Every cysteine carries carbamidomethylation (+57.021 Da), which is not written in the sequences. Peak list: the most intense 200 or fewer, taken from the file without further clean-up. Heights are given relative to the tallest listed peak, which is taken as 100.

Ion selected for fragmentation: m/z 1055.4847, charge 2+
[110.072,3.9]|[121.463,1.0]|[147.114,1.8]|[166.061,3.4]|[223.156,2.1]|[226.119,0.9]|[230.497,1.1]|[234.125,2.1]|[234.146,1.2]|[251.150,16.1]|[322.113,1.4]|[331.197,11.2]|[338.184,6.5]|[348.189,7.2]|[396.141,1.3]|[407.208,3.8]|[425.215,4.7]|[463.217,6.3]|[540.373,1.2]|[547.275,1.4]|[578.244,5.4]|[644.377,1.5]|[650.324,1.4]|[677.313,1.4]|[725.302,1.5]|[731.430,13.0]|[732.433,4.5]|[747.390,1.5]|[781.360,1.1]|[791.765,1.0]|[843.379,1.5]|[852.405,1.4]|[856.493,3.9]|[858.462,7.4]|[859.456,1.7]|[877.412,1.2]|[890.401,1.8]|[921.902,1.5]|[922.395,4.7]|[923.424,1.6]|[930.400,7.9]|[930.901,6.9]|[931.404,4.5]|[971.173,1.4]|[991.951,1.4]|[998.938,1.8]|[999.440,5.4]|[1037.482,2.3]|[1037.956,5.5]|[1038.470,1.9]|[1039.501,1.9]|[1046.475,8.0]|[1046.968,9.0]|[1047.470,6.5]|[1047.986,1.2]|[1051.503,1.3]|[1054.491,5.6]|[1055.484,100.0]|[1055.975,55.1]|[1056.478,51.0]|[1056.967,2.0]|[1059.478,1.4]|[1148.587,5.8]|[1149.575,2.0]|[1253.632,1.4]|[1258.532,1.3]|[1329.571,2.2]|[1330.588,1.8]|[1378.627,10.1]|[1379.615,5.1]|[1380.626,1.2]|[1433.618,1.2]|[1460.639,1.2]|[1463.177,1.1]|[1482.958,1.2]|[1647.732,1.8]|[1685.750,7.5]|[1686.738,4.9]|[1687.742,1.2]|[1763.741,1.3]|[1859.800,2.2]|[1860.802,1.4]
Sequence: LHSSPQMAAQHNMVDDGSGK [0.99]
Precursor mass error: +8.6 ppm | Taxon: Homo sapiens | Neutral mass: 2108.955 Da
Fragment assignments:
* 147.114 = y1
* 348.189 = y4
* 463.217 = y5
* 578.244 = y6
* 677.313 = y7
* 922.395 = y9
* 1258.532 = y12
* 1329.571 = y13
* 1460.639 = y14
* 1685.750 = y16
* 843.379 = y16++
* 1859.800 = y18
* 930.400 = y18++
* 998.938 = y19++
* 251.150 = b2
* 338.184 = b3
* 425.215 = b4
* 650.324 = b6
* 781.360 = b7
* 852.405 = b8
* 923.424 = b9
* 1051.503 = b10
* 1433.618 = b13
* 1647.732 = b15
* 921.902 = y18-NH3++
* 407.208 = b4-H2O
* 223.156 = a2
* 1046.475 = p-H2O++
* 1055.484 = p++
* 226.119 = int(PQ)
* 110.072 = immonium H
* 930.901 = y18++ iso1
* 931.404 = y18++ iso2
* 1860.802 = y18 iso1

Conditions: The biological source of the sample is Homo sapiens. The sample: material: cell line; strain: IGROV1. Enzymatic digestion was performed using trypsin. Fragmentation by HCD.